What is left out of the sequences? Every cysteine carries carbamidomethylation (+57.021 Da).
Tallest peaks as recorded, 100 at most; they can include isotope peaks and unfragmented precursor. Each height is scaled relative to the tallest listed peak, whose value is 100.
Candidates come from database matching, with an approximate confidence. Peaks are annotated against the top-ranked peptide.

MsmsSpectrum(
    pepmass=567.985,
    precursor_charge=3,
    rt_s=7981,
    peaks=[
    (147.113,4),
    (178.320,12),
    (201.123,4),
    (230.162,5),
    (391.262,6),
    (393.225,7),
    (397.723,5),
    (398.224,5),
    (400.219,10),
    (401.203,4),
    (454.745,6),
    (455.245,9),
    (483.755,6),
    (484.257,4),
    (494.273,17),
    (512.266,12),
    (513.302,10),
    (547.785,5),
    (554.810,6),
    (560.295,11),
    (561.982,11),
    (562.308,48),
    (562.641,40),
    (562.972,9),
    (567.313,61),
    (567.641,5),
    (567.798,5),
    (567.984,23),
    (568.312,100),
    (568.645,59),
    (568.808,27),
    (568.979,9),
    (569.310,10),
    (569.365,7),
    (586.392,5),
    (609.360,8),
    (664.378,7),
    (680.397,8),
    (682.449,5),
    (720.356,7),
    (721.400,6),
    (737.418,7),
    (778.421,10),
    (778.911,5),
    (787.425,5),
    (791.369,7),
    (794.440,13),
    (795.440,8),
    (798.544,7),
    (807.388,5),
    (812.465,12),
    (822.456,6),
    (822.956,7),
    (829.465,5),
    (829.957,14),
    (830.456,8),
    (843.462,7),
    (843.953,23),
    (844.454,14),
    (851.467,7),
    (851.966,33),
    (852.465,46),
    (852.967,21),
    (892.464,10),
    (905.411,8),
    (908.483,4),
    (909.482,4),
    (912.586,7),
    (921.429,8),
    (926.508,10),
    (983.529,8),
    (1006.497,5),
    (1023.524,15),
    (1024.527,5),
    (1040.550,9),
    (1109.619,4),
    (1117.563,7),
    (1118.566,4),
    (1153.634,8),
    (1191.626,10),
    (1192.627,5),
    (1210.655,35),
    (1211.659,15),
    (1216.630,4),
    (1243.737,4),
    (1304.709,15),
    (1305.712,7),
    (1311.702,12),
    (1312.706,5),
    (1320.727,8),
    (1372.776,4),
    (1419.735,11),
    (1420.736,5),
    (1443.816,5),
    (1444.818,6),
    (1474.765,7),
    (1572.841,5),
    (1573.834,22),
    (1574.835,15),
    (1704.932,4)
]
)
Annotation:
147.113 y1
561.982 parent-H2O(3+)
562.308 parent-NH3(3+)
562.641 parent-NH3(3+) 13C
562.972 parent-NH3(3+) 13C2
567.984 parent(3+)
586.392 c6
682.449 b7
720.356 y6
791.369 z7
798.544 c8
807.388 y7
905.411 z8
912.586 c9
921.429 y8
1117.563 z10
1118.566 z10+H
1216.630 z11
1243.737 c12
1372.776 c13
1443.816 c14
1444.818 c14 13C
Rank 1: LTALAVLVNSPFEAEK
Estimated probability: 0.99
Other candidates: none close
PTMs: none
Share of listed intensity explained: 19%
Order taken from the database: L1-A5, P11-F12
Probable second peptide in the scan: APVDLLWNGGIGTYVK (3+), giving y5 567.313, b6 609.360, y6 680.397, y7 737.418, y8 794.440, b7 795.440, y9 908.483, b8 909.482, b10 1023.524, y12 1320.727

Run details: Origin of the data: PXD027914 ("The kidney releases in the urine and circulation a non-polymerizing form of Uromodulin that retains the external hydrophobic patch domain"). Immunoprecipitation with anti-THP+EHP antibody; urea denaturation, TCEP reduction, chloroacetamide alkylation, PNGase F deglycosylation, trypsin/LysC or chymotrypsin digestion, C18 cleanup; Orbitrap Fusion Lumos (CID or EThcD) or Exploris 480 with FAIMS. Sample conditions: organism: Homo sapiens; method: Orbitrap Fusion Lumos, trypsin digest, EThcD. Digestion was done with trypsin. The fragments were produced by EThcD.